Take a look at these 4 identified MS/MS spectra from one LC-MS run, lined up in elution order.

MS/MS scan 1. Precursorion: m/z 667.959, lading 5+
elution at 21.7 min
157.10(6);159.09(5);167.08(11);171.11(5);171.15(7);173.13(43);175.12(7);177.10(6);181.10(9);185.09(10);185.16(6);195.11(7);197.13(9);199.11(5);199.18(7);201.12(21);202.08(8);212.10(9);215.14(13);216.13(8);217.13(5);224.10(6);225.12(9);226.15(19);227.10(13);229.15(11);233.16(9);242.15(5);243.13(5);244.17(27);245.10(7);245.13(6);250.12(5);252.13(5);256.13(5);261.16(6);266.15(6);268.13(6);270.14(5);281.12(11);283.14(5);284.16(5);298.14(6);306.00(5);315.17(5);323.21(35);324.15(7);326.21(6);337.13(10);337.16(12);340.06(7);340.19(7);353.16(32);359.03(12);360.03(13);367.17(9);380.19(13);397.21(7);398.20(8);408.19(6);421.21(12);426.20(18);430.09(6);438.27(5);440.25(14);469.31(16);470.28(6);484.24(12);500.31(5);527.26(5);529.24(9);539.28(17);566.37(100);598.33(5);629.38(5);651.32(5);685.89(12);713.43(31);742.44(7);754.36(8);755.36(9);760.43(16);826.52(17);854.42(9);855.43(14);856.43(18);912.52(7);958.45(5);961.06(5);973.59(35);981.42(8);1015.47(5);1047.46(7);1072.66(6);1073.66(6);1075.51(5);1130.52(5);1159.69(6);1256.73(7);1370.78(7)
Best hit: TVAPSTC[+71.0371]SKPTC[+71.0371]PPPELLGGPSVFIFPPKPK with an M+1 precursor (90%)
Fragment annotation: a2 173.13; b2 201.12; int GGP 212.10; y2-18 226.15; y2 244.17; int APS 256.13; int PSV-18 266.15; int PSV 284.16; int PPK 323.21; int PPE 324.15; int PEL 340.19; int PPPE 421.21; y4 469.31; int FPPK 470.28; b6-18 539.28; y5 566.37; y13^2 685.89; y6 713.43; y14^2 742.44; y7 826.52; y8 973.59; y9 1072.66; y9 M+1 1073.66; y10 1159.69; y11 1256.73; y13 1370.78

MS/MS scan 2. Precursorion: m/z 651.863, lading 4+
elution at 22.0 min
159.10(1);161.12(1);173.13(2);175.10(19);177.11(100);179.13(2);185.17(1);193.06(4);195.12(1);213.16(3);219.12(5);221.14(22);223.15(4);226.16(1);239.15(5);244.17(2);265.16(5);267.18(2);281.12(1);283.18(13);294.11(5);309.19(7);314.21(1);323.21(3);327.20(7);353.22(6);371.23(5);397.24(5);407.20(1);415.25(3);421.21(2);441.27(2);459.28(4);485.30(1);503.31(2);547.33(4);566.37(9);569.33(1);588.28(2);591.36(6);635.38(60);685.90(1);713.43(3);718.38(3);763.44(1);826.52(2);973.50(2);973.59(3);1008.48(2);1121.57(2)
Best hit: SKPTC[+71.0371]PPPELLGGPSVFIFPPKPK (90%)
Fragment annotation: y2-18 226.16; y2 244.17; y5 566.37; b5 588.28; y13^2 685.90; y6 713.43; y7 826.52; y8 973.59; b9 1008.48; b10 1121.57

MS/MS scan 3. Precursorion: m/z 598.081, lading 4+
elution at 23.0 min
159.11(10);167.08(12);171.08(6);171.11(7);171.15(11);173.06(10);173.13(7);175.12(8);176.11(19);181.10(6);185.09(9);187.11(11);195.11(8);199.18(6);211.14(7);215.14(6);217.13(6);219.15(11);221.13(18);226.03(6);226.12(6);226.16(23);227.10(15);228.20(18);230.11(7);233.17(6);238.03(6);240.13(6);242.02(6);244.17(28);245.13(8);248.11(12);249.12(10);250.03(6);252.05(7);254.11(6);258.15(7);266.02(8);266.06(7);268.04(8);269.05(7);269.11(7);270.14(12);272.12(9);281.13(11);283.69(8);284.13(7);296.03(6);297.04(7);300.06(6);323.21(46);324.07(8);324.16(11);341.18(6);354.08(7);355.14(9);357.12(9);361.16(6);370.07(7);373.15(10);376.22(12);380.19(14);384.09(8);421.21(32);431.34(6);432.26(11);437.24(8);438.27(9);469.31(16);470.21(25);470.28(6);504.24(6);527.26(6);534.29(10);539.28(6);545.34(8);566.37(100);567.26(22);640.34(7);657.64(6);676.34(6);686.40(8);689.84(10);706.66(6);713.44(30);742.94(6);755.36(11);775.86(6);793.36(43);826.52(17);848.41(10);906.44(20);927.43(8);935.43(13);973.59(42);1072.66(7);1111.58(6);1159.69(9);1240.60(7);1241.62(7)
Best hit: PTC[+71.0371]PPPELLGGPSVFIFPPKPK (90%)
Fragment annotation: a2 171.11; b2-18 181.10; y2-18 226.16; y2 244.17; y5^2 283.69; int PPK 323.21; int PPE 324.16; int GPSV 341.18; b3-18 355.14; b3 373.15; int PPPE 421.21; int PPEL 437.24; y4 469.31; b4 470.21; int FPPK 470.28; int PPPEL 534.29; y5 566.37; b5 567.26; y6 713.44; b7 793.36; y7 826.52; b8 906.44; y8 973.59; y9 1072.66; y10 1159.69

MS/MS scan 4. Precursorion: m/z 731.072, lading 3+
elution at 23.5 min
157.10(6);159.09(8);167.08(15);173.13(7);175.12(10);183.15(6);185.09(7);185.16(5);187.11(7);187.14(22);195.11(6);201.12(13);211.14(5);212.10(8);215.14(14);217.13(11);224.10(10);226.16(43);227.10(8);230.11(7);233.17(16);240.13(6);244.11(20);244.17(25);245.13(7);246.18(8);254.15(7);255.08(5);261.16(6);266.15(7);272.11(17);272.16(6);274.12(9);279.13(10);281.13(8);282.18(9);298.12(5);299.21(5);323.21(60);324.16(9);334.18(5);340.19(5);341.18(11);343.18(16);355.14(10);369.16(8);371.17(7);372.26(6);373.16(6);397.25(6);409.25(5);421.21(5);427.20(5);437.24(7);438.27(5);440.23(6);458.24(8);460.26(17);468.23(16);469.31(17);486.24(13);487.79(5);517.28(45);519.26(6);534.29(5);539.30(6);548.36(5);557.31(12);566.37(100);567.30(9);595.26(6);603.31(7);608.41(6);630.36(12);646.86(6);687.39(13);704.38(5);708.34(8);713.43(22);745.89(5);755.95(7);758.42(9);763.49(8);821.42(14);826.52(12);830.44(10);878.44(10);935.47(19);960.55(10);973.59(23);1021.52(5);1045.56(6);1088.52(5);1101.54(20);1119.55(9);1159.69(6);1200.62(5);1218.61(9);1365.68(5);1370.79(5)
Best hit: C[+71.0371]PPPELLGGPSVFIFPPKPK (90%)
Fragment annotation: int GGP 212.10; y2-18 226.16; a2 244.11; y2 244.17; b2 272.11; int PPK 323.21; int PPE 324.16; int SVF 334.18; int PEL 340.19; int GPSV 341.18; b3 369.16; y3 372.26; int PPPE 421.21; int PPEL 437.24; y4 469.31; int PPPEL 534.29; y5 566.37; b5 595.26; b6 708.34; y6 713.43; b7 821.42; y7 826.52; b8 878.44; b9 935.47; y18^2 960.55; y8 973.59; b11-18 1101.54; b11 1119.55; y10 1159.69; b12-18 1200.62; b12 1218.61; b13 1365.68; y13 1370.79

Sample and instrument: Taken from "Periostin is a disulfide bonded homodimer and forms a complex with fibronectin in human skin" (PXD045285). The specimen is from Homo sapiens. The sample: material: dermal fibroblasts; fraction: gel band 4; extract: silver-stained gel band, in-gel tryptic digest. The peptides result from digestion with trypsin. Setup: Orbitrap Eclipse, HCD.